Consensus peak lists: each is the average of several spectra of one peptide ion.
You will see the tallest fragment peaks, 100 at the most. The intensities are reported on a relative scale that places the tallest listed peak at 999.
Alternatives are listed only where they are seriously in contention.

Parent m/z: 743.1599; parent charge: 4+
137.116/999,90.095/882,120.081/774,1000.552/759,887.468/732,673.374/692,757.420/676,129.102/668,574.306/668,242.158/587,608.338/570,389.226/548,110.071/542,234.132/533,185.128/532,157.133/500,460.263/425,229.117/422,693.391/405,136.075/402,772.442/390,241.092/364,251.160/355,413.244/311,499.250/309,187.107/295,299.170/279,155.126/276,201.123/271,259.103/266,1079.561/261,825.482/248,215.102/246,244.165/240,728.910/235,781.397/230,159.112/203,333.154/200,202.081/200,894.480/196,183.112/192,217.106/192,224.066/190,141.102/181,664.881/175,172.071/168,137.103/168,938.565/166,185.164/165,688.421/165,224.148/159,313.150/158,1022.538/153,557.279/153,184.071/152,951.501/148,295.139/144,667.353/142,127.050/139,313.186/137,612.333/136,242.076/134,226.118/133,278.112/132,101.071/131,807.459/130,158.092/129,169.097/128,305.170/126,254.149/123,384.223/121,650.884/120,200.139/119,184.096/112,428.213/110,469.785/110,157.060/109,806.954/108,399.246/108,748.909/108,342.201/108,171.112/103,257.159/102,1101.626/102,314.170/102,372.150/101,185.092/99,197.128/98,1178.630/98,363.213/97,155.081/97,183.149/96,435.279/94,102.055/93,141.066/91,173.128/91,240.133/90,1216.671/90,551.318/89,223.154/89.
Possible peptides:
  LANK(+8.01)PGVHIYNLGAGVGNSVLDVVNAFSK(+8.01) (very strong)
PTMs: a heavy SILAC label on K4 and a heavy SILAC label on K29; Calculated monoisotopic mass: 2968.6105 Da; Source protein: UDP-glucose 4-epimerase (galE, P09147); Protein positions: 250-278
Fragment matches:
ion	m/z
y1	155.126
y2	242.158
y3	389.226
y4	460.263
y5	574.306
y6	673.374
y7	772.442
y8	887.468
y9	1000.552
b2	185.128
b3	299.170
b4	435.279
b7	688.421
b8	825.482
b8^2	413.244
b9	938.565
b9^2	469.785
b10	1101.626
b10^2	551.318
b11^2	608.338
b12^2	664.881
b13^2	693.391
b14^2	728.910
b15^2	757.420
b16^2	806.954
y1-H2O	137.116
y2-H2O	224.148
y5-NH3	557.279
b15-NH3^2	748.909
a2	157.133
int PG	155.081
int SV-CO	159.112
int SV-H2O	169.097
int LG	171.112
int GN	172.071
int NS-H2O	184.071
int SV	187.107
int LD-CO	201.123
int NS	202.081
int DV	215.102
int LD	229.117
int GNS-H2O	241.092
int NK(+8.01)	251.160
int PGV	254.149
int GNS	259.103
int YN	278.112
int VVN	313.186
int DVV	314.170
int NAF	333.154
int VVNA	384.223
int DVVN	428.213
int PGVHIY	667.353
immonium H	110.071
immonium F	120.081
immonium Y	136.075
b16^2+i	807.459

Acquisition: Species sampled: Escherichia coli. MS2 fragmentation method: HCD.